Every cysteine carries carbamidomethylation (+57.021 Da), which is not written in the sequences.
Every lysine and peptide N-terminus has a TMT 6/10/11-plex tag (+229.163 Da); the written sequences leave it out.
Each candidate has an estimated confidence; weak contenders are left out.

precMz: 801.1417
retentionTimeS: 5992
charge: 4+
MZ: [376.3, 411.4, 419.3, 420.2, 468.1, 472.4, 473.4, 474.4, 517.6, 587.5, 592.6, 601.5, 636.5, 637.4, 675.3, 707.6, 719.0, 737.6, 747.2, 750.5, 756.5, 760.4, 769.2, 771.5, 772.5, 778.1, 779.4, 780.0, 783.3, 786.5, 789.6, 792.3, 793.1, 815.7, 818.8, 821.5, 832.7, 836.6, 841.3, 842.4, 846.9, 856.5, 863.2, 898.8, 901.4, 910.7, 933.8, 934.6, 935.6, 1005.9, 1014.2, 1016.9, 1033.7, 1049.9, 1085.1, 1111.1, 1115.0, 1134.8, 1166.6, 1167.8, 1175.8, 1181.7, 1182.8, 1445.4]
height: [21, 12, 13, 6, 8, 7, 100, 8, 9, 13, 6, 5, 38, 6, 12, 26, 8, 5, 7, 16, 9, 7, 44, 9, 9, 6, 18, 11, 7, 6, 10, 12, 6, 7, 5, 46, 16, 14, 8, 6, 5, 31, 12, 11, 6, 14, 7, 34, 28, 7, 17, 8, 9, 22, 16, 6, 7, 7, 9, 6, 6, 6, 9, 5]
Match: unknown
Precursor neutral mass: 3200.538 Da

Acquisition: The origin of the sample is Mus musculus. The digest was prepared with trypsin. Fragmentation was carried out by CID, with Orbitrap Fusion as the instrument. Expect fragment mass errors of up to 0.5 m/z.